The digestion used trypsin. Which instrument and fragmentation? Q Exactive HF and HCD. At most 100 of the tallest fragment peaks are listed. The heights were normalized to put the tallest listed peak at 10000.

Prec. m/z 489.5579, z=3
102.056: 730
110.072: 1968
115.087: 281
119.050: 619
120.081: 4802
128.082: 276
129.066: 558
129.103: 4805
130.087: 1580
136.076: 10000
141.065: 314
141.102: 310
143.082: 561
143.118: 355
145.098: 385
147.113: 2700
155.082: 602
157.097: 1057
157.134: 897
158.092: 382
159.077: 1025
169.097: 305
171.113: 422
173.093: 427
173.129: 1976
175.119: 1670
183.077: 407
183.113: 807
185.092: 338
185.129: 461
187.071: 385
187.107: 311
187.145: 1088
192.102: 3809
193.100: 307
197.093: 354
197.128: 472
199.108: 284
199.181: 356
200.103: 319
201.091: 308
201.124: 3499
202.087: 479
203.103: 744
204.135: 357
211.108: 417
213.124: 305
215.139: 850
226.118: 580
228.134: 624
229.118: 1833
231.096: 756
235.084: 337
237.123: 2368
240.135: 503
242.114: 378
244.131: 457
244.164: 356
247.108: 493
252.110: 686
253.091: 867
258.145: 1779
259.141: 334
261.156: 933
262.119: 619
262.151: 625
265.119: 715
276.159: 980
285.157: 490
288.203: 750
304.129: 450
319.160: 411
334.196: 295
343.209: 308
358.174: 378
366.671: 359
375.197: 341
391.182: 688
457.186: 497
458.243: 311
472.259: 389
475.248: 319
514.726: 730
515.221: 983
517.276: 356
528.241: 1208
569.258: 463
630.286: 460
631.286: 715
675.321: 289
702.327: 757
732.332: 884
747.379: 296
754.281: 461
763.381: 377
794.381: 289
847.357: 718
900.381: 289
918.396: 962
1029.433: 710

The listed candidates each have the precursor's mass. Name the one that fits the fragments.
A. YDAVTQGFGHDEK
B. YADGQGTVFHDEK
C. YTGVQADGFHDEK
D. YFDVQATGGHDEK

C. For the b and y ions, the match counts are 6 for A, 5 for B, 10 for C and 4 for D.

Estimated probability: 0.99
Peak identities: 102.056 Imm-E; 110.072 Imm-H; 120.081 Imm-F; 129.103 y1-H2O; 130.087 y1-NH3; 136.076 Imm-Y; 141.065 TG-H2O internal; 147.113 y1; 157.097 GV internal; 159.077 TG internal; 187.071 AD internal; 200.103 QA internal; 228.134 VQ internal; 237.123 a2; 247.108 b2-H2O; 253.091 HD internal; 258.145 y2-H2O; 265.119 b2; 276.159 y2; 285.157 GVQ internal; 304.129 b3-H2O; 366.671 y6++; 391.182 y3; 457.186 DGFH internal; 514.726 y9-H2O++; 515.221 y9-NH3++; 528.241 y4; 675.321 y5; 732.332 y6; 847.357 y7; 900.381 y8-H2O; 918.396 y8; 1029.433 y9-NH3